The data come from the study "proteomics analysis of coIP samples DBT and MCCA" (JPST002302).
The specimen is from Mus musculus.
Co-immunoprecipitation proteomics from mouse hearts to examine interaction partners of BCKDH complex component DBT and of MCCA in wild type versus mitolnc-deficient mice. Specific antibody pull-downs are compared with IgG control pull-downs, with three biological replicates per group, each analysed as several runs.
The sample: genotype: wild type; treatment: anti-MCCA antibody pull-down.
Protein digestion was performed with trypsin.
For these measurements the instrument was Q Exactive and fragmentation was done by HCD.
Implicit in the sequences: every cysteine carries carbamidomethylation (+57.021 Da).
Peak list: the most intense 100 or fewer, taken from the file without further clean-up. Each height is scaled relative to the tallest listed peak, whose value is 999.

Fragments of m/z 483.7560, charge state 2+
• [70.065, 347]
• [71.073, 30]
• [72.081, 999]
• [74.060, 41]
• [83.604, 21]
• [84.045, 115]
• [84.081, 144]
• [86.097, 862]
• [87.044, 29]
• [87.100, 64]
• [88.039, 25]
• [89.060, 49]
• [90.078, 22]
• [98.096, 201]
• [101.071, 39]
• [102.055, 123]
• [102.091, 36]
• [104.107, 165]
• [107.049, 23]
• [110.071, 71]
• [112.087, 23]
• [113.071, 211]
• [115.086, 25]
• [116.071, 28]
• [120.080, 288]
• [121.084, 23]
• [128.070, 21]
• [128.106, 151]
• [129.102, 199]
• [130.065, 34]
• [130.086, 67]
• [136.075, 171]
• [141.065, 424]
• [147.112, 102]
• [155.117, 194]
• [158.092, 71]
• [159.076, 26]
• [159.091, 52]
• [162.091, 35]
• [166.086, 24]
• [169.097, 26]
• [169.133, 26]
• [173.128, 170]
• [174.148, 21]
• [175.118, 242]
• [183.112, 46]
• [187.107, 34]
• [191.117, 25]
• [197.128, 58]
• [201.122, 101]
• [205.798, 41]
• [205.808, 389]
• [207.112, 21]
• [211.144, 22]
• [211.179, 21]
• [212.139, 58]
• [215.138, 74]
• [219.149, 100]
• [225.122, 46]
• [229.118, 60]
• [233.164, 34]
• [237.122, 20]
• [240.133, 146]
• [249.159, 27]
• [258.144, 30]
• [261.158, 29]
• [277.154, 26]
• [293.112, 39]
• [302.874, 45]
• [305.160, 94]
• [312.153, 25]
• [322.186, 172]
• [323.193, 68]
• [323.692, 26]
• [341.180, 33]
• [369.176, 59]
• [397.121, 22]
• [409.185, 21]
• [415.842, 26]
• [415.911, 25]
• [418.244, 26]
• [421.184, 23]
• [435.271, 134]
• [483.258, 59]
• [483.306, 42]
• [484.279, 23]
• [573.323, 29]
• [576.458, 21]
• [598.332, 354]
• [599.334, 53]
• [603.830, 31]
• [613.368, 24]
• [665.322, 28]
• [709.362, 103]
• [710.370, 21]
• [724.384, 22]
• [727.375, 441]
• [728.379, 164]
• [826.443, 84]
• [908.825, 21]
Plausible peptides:
- (+26.02)-GGVEYLFR (probable)
PTMs: an acetaldehyde adduct on the N-terminus
Monoisotopic mass: 965.4971 Da
Explained intensity: 60%
Bond coverage: 7 of 7
Protein's organism: Mus musculus
Precursor neutral mass: 965.497 Da
Labelled peaks: 72.081 immonium V, 84.045 b1, 86.097 immonium L/I, 87.100 immonium L/I iso1, 102.055 immonium E, 112.087 immonium R-NH3, 113.071 a2, 120.080 immonium F, 121.084 immonium F iso1, 136.075 immonium Y, 141.065 b2, 158.092 y1-NH3, 175.118 y1, 201.122 internal-VE-CO, 212.139 a3, 229.118 internal-VE, 233.164 internal-LF-CO, 240.133 b3, 249.159 internal-YL-CO, 261.158 internal-LF, 277.154 internal-YL, 293.112 internal-EY, 305.160 y2-NH3, 322.186 y2, 323.193 y2 iso1, 341.180 a4, 369.176 b4, 418.244 y3-NH3, 435.271 y3, 598.332 y4, 599.334 y4 iso1, 709.362 y5-H2O, 710.370 y5-H2O iso1, 727.375 y5, 728.379 y5 iso1, 826.443 y6